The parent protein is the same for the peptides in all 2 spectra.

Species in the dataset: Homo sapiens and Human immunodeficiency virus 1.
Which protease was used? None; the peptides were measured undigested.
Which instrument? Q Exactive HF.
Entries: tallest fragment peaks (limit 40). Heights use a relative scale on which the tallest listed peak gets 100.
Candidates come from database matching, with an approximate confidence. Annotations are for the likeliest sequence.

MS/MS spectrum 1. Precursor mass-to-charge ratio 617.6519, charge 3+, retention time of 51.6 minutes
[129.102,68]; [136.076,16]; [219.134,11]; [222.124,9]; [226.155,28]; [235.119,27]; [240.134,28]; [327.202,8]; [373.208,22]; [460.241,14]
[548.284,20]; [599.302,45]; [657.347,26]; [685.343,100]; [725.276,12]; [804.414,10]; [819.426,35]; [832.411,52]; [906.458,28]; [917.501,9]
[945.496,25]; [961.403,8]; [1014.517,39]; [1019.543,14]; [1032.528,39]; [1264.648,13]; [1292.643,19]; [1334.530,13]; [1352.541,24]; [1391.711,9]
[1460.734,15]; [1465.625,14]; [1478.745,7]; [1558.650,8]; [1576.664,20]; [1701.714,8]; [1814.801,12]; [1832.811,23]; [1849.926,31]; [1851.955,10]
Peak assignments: 373.21 y3 +PKE; 460.24 y4 +S; 819.43 y7 +PYV; 906.46 y8 +S; 1019.54 y9 +L; 548.28 b4; 685.34 b5 +H; 832.41 b6 +F; 945.50 b7 +L; 1032.53 b8 +S; 1292.64 b10 +PY; 1391.71 b11 +V; 1478.75 b12 +S; 1014.52 b8-H2O; 1460.73 b12-H2O; 657.35 a5; 804.41 a6; 917.50 a7; 1264.65 a10; 226.16 internal PK; 136.08 imm Y
Suggested sequence: RVEYHFLSPYVSPKE, probability 0.99

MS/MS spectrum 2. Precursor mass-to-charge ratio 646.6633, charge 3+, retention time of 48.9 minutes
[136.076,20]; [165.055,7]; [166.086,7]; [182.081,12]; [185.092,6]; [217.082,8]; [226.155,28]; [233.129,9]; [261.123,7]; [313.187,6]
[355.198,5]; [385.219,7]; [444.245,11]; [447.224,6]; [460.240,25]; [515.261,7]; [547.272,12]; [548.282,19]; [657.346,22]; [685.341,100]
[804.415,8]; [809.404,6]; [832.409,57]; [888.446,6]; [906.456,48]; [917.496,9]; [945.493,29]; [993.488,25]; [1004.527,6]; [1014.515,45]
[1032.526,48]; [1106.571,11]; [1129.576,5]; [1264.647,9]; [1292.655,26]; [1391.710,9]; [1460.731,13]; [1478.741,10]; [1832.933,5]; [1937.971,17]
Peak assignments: 460.24 y4; 547.27 y5 +S; 809.40 y7 +YV; 906.46 y8 +P; 993.49 y9 +S; 1106.57 y10 +L; 385.22 b3 +RVE; 548.28 b4 +Y; 685.34 b5 +H; 832.41 b6 +F; 945.49 b7 +L; 1032.53 b8 +S; 1129.58 b9 +P; 1391.71 b11 +YV; 1478.74 b12 +S; 1832.93 b15 +PKE; 217.08 y2-H2O; 888.45 y8-H2O; 1014.52 b8-H2O; 1460.73 b12-H2O; 657.35 a5; 804.42 a6; 917.50 a7; 1004.53 a8; 1937.97 precursor; 185.09 internal SP; 226.16 internal PK; 233.13 internal PY-CO; 261.12 internal PY; 313.19 internal SPK; 355.20 internal PKE; 447.22 internal SPYV; 136.08 imm Y
Suggested sequence: RVEYHFLSPYVSPKES, probability 0.99

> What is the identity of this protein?
Transferrin receptor protein 1 (TFRC, P02786, Homo sapiens).

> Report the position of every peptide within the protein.
RVEYHFLSPYVSPKE (680-694), RVEYHFLSPYVSPKES (680-695).

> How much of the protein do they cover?
They cover 2% of the protein, 16 of its 760 residues.